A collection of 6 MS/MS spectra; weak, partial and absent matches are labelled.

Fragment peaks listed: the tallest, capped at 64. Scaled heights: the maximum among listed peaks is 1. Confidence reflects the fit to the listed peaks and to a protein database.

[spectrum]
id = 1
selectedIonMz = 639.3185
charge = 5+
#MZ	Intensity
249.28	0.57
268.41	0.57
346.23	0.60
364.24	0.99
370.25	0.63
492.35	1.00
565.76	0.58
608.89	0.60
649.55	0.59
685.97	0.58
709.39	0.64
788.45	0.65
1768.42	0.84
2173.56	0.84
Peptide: not identified

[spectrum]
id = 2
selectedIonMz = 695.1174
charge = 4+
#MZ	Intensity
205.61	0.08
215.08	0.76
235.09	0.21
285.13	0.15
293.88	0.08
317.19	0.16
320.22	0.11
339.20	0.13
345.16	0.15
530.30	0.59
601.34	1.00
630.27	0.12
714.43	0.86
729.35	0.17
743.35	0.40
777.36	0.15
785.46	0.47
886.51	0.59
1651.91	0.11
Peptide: unknown

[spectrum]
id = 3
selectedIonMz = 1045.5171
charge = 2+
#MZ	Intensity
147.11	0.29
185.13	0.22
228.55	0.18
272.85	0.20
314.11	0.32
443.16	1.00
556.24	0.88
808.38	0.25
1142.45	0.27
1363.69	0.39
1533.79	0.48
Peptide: unidentified

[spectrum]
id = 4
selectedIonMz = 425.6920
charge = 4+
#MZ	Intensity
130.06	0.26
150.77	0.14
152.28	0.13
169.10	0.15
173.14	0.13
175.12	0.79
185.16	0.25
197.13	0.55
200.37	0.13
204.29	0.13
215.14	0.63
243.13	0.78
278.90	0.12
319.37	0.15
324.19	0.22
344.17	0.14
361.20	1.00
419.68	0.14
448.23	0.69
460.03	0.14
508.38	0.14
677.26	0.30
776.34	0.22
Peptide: unassigned

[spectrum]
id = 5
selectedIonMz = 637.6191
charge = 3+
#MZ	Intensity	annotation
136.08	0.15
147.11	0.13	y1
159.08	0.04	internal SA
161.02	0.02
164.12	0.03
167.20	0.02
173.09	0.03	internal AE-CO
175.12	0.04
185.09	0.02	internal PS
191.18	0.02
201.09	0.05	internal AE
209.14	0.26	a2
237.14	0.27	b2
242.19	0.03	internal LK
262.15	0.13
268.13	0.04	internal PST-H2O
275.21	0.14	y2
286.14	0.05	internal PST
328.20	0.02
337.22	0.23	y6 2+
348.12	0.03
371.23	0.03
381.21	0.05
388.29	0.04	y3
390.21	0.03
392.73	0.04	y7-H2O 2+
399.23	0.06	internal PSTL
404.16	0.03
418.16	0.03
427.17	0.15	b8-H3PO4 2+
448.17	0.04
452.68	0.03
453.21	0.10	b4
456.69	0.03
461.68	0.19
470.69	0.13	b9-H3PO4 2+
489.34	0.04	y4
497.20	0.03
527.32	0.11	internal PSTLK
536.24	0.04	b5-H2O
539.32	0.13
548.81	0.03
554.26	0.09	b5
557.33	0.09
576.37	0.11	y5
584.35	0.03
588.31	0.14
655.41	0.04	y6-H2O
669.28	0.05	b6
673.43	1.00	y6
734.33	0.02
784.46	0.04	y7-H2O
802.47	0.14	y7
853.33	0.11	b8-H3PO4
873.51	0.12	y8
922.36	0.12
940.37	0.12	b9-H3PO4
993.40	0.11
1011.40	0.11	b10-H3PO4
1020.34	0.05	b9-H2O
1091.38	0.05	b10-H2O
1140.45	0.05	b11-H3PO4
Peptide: HVSETDS[Phospho]DSAEPSTLKK
Probability correct: 95%
Alternatives: none close
Molecular formula: C75H124N21O35P
Explained intensity: 72%
Cleavages seen: 12 of 16

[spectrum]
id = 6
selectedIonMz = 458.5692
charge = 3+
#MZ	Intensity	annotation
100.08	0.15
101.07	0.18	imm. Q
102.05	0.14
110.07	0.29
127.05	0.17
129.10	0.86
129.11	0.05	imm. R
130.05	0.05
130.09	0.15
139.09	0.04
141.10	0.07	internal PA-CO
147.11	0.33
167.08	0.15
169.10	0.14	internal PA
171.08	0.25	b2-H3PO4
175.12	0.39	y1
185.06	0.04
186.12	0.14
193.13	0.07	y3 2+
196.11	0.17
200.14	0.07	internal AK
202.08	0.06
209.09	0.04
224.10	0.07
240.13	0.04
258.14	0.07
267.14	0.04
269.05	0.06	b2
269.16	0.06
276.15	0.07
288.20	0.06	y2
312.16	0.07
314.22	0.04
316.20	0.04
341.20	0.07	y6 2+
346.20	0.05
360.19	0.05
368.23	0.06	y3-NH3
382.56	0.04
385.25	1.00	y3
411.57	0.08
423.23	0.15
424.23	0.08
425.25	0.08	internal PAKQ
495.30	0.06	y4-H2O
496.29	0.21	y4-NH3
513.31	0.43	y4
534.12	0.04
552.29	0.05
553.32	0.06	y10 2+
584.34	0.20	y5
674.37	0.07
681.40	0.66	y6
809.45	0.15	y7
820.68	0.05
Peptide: TS[Phospho]PAKQPAQPIR
Probability correct: 95%
Alternatives: T[Phospho]SPAKQPAQPIR [5%]
Localization is not certain.
Molecular formula: C56H97N18O20P
Explained intensity: 52%
Cleavages seen: 8 of 11

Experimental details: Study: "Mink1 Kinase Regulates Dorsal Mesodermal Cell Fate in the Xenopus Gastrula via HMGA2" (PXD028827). The sample analysed here came from Xenopus tropicalis. Spectrometer: LTQ Orbitrap Elite.